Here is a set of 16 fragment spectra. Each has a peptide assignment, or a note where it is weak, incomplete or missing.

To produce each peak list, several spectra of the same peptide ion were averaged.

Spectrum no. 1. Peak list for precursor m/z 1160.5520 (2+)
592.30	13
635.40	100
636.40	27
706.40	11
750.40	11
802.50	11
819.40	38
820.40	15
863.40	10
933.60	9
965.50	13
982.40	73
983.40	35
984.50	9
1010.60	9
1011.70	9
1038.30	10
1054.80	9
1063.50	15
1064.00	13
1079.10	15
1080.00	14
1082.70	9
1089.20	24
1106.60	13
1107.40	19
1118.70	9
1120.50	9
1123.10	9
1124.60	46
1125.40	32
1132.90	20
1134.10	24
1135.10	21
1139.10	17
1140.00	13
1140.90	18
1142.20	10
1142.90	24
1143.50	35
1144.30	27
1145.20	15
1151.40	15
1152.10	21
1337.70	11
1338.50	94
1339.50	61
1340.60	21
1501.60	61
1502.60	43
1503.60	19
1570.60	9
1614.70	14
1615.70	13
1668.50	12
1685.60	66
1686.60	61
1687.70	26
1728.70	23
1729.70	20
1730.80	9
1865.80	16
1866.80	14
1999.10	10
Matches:
1. GHFLHNIYPC[Carbamidomethyl]AFIDSPEFR | almost certain, 99%
Interpreted peaks:
mz,ion
635.40,y5
1338.50,y11
982.40,b8
1685.60,b14
1501.60,y12
1686.60,b14 iso1
1339.50,y11 iso1
1502.60,y12 iso1
819.40,b7
983.40,b8 iso1
636.40,y5 iso1
1728.70,y14
1729.70,y14 iso1
1865.80,y15
820.40,b7 iso1
1151.40,parent-H2O 2+
1063.50,y17 2+ or y9-H2O
1614.70,y13
1866.80,y15 iso1
965.50,b8-NH3
1615.70,y13 iso1
592.30,b5
706.40,b6
750.40,y6
863.40,y7
1123.10,y18-H2O 2+
933.60,y15 2+
1570.60,b13

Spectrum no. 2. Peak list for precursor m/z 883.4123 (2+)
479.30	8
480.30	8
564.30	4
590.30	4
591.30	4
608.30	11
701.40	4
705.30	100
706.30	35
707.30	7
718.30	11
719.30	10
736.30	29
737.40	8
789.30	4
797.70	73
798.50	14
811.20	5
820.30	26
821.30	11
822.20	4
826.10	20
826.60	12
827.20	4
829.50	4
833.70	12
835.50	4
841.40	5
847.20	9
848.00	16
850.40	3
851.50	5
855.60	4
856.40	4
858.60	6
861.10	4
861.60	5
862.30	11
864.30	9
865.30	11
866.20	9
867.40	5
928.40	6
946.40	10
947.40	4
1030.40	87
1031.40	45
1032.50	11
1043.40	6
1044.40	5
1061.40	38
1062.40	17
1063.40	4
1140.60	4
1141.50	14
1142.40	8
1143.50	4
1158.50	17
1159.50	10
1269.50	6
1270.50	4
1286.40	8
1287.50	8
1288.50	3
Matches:
1. DGPPLQQPLDPEGC[Carbamidomethyl]SR | almost certain, 99%
Interpreted peaks:
mz,ion
705.30,y6
1030.40,y9
797.70,y14 2+
1031.40,y9 iso1
1061.40,b10
706.30,y6 iso1
736.30,b7
820.30,y7
826.10,y15 2+
1062.40,b10 iso1
1158.50,y10
1141.50,b11-NH3 or y10-NH3
718.30,b7-H2O
608.30,b6 or y5
821.30,y7 iso1
1159.50,y10 iso1
946.40,b9
737.40,b7 iso1
1287.50,b12
479.30,y4
1043.40,b10-H2O
928.40,b9-H2O
591.30,b6-NH3
947.40,b9 iso1
1288.50,b12 iso1

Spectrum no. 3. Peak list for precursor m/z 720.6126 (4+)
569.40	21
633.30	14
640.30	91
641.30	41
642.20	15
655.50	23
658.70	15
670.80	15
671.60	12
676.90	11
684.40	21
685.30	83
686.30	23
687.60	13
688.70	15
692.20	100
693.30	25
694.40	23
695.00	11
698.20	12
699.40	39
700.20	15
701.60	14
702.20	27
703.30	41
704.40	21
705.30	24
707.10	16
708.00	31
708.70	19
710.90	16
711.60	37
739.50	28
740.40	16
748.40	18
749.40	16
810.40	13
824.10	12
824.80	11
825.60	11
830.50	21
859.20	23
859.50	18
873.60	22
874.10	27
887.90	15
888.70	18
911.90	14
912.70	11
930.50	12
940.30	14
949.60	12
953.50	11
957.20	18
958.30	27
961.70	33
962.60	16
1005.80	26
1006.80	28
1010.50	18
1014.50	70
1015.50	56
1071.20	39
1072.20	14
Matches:
1. DFKEIDPIFGTMKDFENLVAAVHDK | almost certain, 99%
Interpreted peaks:
mz,ion
640.30,y6
1014.50,b17 2+
641.30,y6 iso1
1071.20,b18 2+
711.60,y19 3+
961.70,y17 2+
739.50,y7
569.40,y5
859.50,y15 2+
748.40,b6
740.40,y7 iso1
887.90,y16 2+
633.30,b5

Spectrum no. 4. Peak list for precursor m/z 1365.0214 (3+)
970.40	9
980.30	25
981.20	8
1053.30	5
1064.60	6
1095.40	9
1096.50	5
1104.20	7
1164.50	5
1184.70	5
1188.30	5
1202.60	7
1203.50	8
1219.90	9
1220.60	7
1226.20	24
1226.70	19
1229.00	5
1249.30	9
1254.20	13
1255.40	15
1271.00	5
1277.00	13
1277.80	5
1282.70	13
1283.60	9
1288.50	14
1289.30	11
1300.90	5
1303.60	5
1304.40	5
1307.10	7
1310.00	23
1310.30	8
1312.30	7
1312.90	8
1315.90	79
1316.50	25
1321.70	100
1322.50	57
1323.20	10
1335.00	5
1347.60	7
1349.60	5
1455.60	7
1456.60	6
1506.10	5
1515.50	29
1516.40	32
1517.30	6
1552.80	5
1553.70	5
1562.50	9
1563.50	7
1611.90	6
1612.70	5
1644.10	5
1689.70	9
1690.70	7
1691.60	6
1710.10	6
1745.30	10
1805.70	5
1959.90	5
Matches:
1. FLSHC[Carbamidomethyl]LLVTLAC[Carbamidomethyl]HHPGDFTPAMHASLDKFLASVSTVL | highly likely, 90%
Interpreted peaks:
mz,ion
1321.70,b36 3+ or b23 2+
1315.90,y36 3+
1515.50,b27 2+
980.30,b17 2+
1255.40,b11
1288.50,b35 3+
1745.30,b31 2+
1249.30,y34 3+
1689.70,b14
1562.50,y29 2+
970.40,b8
1690.70,b14 iso1
1104.20,b19 2+
1202.60,y23 2+
1064.60,y10
1611.90,y30 2+
1184.70,b10
1271.00,y24 2+
1552.80,b13

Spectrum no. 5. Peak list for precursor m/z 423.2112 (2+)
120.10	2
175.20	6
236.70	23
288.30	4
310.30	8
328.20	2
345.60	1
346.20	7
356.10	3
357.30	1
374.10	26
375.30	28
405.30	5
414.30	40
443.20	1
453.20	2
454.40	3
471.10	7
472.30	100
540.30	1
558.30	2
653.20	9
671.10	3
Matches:
1. E[Glu->pyro-Glu]DFPSLR | almost certain, 99%
Interpreted peaks:
mz,ion
472.30,y4
414.30,parent-H2O 2+
375.30,y3
374.10,b3
236.70,y4 2+
653.20,b6-H2O
310.30,y5 2+
346.20,a3
471.10,b4
175.20,y1
288.30,y2
454.40,y4-H2O
356.10,b3-H2O
671.10,b6
120.10,immonium F
558.30,b5
453.20,b4-H2O
540.30,b5-H2O

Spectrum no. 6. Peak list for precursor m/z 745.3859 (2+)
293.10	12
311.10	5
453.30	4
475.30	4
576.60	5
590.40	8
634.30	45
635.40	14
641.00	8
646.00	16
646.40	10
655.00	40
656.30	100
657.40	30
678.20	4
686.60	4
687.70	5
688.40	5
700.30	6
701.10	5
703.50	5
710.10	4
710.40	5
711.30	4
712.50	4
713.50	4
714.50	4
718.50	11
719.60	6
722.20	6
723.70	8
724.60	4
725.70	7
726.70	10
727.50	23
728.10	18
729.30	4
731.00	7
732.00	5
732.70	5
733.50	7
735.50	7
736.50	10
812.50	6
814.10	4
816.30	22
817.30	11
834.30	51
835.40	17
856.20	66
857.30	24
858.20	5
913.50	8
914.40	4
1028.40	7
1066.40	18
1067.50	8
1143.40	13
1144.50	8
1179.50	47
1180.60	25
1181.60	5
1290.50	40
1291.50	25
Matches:
1. E[Glu->pyro-Glu]HVNPPAEVSTSLK | more likely than not, 80%
Interpreted peaks:
mz,ion
656.30,b6
856.20,b8
834.30,y8
634.30,y6
657.40,b6 iso1
857.30,b8 iso1
727.50,b7
816.30,y8-H2O
835.40,y8 iso1
635.40,y6 iso1
1143.40,b11
817.30,y8-H2O iso1
736.50,parent-H2O 2+
913.50,y9-H2O
1144.50,b11 iso1
1028.40,y10
710.10,b7-NH3

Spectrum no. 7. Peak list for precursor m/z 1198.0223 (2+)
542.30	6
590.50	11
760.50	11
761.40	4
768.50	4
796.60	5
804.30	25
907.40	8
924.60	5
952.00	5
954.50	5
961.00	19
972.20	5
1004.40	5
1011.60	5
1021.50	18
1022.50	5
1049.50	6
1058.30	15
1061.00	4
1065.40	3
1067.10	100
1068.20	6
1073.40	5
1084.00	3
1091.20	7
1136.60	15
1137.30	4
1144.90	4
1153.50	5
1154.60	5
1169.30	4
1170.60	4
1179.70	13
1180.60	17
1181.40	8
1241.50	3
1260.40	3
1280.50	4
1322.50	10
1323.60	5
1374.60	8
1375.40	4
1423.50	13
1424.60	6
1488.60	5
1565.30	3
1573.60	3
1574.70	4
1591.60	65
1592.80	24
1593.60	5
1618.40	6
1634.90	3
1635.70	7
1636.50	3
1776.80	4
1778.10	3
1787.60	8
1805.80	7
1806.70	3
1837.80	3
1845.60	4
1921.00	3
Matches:
1. FDPDGSGQPATWDNFGIWDNR | almost certain, 99%
Interpreted peaks:
mz,ion
1067.10,y19 2+
1591.60,y13
804.30,b8
961.00,y17 2+
1021.50,y8
1136.60,y9
1058.30,y19-H2O 2+
1423.50,y11
590.50,y4
760.50,y6
1322.50,y10
1374.60,b13
1787.60,b17-H2O
907.40,y7
1805.80,b17
1635.70,b15
1424.60,y11 iso1
1073.40,b11
1022.50,y8 iso1
796.60,y13 2+
1004.40,y8-NH3
1323.60,y10 iso1
954.50,b10-H2O
1488.60,b14
1776.80,y15
1375.40,b13 iso1
761.40,y6 iso1
1574.70,y13-NH3
1241.50,b12-H2O
1806.70,b17 iso1
1921.00,y17
1636.50,b15 iso1
1573.60,y13-H2O

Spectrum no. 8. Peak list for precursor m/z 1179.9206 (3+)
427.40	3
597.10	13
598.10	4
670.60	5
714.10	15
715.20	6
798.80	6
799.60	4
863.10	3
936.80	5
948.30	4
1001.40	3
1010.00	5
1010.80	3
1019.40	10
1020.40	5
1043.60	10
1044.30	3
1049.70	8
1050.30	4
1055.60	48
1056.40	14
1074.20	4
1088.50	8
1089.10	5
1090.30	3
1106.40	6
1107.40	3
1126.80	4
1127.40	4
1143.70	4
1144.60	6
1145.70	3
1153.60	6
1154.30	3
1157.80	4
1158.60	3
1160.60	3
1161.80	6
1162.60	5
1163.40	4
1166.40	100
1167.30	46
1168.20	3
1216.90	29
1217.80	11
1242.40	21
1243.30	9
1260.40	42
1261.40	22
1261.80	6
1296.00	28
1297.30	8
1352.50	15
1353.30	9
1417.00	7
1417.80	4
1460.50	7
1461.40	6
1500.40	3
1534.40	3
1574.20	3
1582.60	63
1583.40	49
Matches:
1. DC[Carbamidomethyl]VPFSELASTPSGAFFQGISFPEISARPPLGR | almost certain, 99%
Interpreted peaks:
mz,ion
1166.40,y22 2+
1582.60,y30 2+
1055.60,y30 3+
1260.40,y24 2+
1216.90,y23 2+
1296.00,y25 2+
1352.50,y26 2+
714.10,y13 2+
597.10,y11 2+
1019.40,b9
1088.50,b10-H2O or y31 3+
1417.00,y27 2+
1460.50,y28 2+
1106.40,b10
1020.40,b9 iso1
936.80,y17 2+
1010.00,y18 2+
948.30,b8
1074.20,y20 2+
427.40,y8 2+
1500.40,b28 2+
1107.40,b10 iso1
863.10,y16 2+

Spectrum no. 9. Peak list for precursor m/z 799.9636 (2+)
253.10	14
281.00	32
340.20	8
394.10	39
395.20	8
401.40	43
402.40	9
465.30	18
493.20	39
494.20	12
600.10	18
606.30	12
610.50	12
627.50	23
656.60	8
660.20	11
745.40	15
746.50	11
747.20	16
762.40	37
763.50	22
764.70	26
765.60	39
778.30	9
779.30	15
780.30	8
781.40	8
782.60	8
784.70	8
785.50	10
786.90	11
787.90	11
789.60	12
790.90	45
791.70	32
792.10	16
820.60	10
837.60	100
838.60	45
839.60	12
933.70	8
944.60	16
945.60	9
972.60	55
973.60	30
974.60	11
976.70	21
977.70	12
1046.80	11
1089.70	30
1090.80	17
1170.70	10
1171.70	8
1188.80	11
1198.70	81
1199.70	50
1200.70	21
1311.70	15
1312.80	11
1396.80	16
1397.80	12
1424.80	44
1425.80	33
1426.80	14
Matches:
1. C[Pyro-carbamidomethyl]HLVLRPIPELLR | almost certain, 99%
Interpreted peaks:
mz,ion
837.60,y7
1198.70,b10
972.60,b8
1199.70,b10 iso1
790.90,parent-H2O 2+
838.60,y7 iso1
1424.80,b12
401.40,y3
493.20,b4
394.10,b3
762.40,b6
1425.80,b12 iso1
281.00,b2
973.60,b8 iso1
627.50,y5
763.50,b6 iso1
976.70,y8-NH3
465.30,a4
944.60,a8
1311.70,b11
745.40,b6-NH3
253.10,a2
606.30,b5
494.20,b4 iso1
977.70,y8-NH3 iso1
660.20,y11 2+
1312.80,b11 iso1
1188.80,y10-NH3
1170.70,a10
820.60,y7-NH3
402.40,y3 iso1
656.60,b11 2+
395.20,b3 iso1

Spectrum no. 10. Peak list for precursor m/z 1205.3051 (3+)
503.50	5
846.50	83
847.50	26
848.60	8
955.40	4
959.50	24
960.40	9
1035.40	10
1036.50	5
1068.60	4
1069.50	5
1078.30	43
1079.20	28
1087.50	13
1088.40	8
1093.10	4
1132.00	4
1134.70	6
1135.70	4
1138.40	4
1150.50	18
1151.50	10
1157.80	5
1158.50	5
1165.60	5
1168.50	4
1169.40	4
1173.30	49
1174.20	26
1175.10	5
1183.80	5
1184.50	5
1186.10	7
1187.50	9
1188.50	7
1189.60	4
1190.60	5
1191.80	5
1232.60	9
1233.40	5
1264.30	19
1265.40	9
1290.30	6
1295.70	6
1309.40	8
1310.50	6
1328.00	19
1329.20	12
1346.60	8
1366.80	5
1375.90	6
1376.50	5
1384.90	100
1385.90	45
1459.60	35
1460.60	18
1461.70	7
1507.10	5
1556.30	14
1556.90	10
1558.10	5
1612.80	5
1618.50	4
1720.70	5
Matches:
1. DAKYDVMVLDPVIPC[Carbamidomethyl]GELVAEVLQIPFVNTLR | highly likely, 90%
Interpreted peaks:
mz,ion
1384.90,b25 2+
846.50,y7
1078.30,y19 2+
1459.60,b13
847.50,y7 iso1
959.50,y8
1328.00,b24 2+
1264.30,b23 2+
1460.60,b13 iso1
1150.50,b10
1556.30,b28 2+
1087.50,y9
1151.50,b10 iso1
1035.40,b9
1232.60,y22 2+
960.40,y8 iso1
1088.40,y9 iso1
1290.30,y23 2+
1134.70,y20 2+
1036.50,b9 iso1

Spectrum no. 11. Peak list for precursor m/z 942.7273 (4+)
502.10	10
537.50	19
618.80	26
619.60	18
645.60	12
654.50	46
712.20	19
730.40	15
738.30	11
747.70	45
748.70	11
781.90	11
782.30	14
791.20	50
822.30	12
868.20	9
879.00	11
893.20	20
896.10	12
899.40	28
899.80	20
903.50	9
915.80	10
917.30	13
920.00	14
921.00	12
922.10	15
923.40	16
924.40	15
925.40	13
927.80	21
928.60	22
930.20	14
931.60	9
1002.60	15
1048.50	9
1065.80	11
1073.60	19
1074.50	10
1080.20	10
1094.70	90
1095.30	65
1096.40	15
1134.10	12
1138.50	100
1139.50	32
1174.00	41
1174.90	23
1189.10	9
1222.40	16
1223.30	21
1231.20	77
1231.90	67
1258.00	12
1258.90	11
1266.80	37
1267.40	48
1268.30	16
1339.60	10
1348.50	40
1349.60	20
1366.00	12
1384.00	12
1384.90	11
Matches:
1. ASFRPTDQVAYADASPFLVLSEASLEDLNSRLER | highly likely, 90%
Interpreted peaks:
mz,ion
1138.50,y20 2+
1094.70,y19 2+
1231.20,y22 2+
791.20,b15 2+
654.50,b12 2+
747.70,b14 2+
1174.00,y21 2+
1348.50,y24 2+
1266.80,y23 2+
899.40,y24 3+
618.80,b11 2+
1073.60,b10
537.50,b10 2+
1002.60,y8 or b9
730.40,y19 3+
1384.00,y25 2+ or b26 2+
502.10,b9 2+ or y8 2+
1074.50,b10 iso1
903.50,b8

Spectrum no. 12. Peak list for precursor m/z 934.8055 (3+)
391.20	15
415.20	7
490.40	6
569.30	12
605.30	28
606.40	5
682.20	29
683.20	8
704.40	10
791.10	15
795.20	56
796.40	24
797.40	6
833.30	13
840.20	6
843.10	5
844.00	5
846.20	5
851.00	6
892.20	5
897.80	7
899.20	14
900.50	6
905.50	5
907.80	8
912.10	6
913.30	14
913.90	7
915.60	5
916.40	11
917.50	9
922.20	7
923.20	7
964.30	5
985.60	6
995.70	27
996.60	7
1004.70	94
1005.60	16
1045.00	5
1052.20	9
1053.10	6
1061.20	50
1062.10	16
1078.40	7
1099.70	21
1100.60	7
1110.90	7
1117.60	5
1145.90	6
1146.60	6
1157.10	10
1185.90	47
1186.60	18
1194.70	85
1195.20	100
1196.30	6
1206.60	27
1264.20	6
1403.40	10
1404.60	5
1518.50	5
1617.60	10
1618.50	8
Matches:
1. E[Glu->pyro-Glu]GVFPGLIPILNSYLENMEVDVDTR | almost certain, 99%
Interpreted peaks:
mz,ion
1004.70,y17 2+
1194.70,y21 2+
1061.20,y18 2+
1185.90,y21-H2O 2+
605.30,y5
995.70,y17-H2O 2+
1206.60,b22 2+
1099.70,b20 2+
391.20,y3
899.20,y15 2+
833.30,y7
569.30,b6
704.40,y6
1157.10,b21 2+
1052.20,y18-H2O 2+
1078.40,y9
415.20,b4
1264.20,b23 2+
985.60,b18 2+
490.40,y4
843.10,y14 2+
1117.60,y19 2+
964.30,y8
606.40,y5 iso1

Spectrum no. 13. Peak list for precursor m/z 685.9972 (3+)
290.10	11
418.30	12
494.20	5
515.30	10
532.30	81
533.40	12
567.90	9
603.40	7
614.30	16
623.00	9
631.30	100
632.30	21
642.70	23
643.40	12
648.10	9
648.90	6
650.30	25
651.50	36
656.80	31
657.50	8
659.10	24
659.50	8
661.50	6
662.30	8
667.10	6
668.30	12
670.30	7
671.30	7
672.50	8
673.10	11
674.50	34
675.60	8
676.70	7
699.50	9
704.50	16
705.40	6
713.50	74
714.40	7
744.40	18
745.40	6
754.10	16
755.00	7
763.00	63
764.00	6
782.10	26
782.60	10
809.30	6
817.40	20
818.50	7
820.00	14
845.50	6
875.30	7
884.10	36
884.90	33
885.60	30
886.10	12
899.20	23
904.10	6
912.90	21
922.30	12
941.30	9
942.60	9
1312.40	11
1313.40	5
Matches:
1. DGSYAWEIKDFLVNQDR | almost certain, 99%
Interpreted peaks:
mz,ion
631.30,y5
532.30,y4
713.50,b12 2+
763.00,b13 2+
884.10,b15 2+
656.80,b11 2+
782.10,y12 2+
899.20,y14 2+
632.30,y5 iso1
817.40,y13 2+
744.40,y6
754.10,b13-H2O 2+
614.30,y5-NH3
704.50,b12-H2O 2+
820.00,b14 2+
418.30,y3
533.40,y4 iso1
922.30,b8
290.10,y2
515.30,y4-NH3
567.90,y9 2+
942.60,y15 2+
648.10,b11-H2O 2+ or y16 3+
941.30,b16 2+
662.30,b6-H2O
745.40,y6 iso1
809.30,b7
494.20,b5

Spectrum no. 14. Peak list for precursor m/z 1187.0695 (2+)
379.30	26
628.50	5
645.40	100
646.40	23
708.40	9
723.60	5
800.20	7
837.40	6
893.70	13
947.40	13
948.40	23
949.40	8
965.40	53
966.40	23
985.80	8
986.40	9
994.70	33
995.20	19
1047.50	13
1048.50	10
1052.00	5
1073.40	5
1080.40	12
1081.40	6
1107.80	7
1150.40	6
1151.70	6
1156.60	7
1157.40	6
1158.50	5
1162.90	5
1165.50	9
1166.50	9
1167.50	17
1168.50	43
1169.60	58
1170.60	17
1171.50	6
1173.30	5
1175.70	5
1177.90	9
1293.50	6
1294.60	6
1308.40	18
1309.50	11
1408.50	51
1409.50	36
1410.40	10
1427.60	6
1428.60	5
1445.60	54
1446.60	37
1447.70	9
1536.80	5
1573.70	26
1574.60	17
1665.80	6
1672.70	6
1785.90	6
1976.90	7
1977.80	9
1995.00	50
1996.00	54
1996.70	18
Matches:
1. AAQDSDLVKHEVDQELTDGFR | almost certain, 99%
Interpreted peaks:
mz,ion
1445.60,y12
1996.00,b18 iso1
965.40,y8
1408.50,b13
1995.00,b18
1446.60,y12 iso1
1409.50,b13 iso1
994.70,y17 2+
379.30,y3
1573.70,y13
966.40,y8 iso1
948.40,y8-NH3
1308.40,y11
1574.60,y13 iso1
1047.50,b10-H2O
947.40,y8-H2O
893.70,y15 2+
1080.40,y9
1309.50,y11 iso1
1177.90,parent-H2O 2+
1166.50,a11
708.40,y6
949.40,y8-NH3 iso1
800.20,b8
1976.90,b18-H2O
1151.70,y20 2+
1293.50,b12
1672.70,y14
1081.40,y9 iso1
1785.90,y15
1427.60,y12-H2O
1294.60,b12 iso1
1665.80,b15
837.40,y7
1052.00,y18 2+
723.60,y12 2+
1536.80,b14

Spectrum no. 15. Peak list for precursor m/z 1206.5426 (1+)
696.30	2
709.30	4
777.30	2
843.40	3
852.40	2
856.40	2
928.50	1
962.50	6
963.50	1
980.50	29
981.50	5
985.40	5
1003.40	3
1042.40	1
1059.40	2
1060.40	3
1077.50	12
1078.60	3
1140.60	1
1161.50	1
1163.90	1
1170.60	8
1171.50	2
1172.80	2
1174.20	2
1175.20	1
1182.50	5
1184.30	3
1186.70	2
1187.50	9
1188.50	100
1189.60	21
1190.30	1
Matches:
1. EPHFTDFEGK | almost certain, 99%
Interpreted peaks:
mz,ion
1188.50,parent-H2O
980.50,y8
1077.50,y9
981.50,y8 iso1
985.40,b8-H2O
709.30,b6-H2O
843.40,y7
1078.60,y9 iso1

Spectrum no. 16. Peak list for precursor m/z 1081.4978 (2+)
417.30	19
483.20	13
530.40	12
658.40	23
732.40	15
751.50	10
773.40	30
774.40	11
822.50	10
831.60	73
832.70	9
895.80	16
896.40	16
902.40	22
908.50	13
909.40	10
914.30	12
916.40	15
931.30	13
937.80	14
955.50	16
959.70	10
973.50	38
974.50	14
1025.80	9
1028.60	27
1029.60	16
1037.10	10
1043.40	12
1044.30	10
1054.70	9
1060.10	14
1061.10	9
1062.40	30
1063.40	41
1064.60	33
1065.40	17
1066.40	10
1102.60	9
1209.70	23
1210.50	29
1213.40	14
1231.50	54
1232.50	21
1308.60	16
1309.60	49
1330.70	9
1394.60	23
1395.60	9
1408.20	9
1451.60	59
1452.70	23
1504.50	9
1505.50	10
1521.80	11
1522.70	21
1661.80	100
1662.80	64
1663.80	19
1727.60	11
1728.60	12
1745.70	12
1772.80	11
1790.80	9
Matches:
1. ENQEPLGYEEAEDQILER | almost certain, 99%
Interpreted peaks:
mz,ion
1661.80,y14
831.60,y14 2+
1662.80,y14 iso1
1451.60,y12
1231.50,y10
973.50,y8
773.40,y6
658.40,y5
1452.70,y12 iso1
1394.60,y11
902.40,y7
1232.50,y10 iso1
417.30,y3
955.50,y8-H2O
974.50,y8 iso1
931.30,b8
483.20,b4-H2O
914.30,b8-NH3
1043.40,b9-NH3
530.40,y4
1745.70,b15
1772.80,y15-H2O
774.40,y6 iso1
1505.50,b13 iso1
1044.30,b9-NH3 iso1
1504.50,b13
1790.80,y15
1395.60,y11 iso1
1102.60,y9

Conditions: Sampled organism(s): Rattus norvegicus. The fragmentation method was CID. Expect fragment mass errors of up to 0.5 m/z.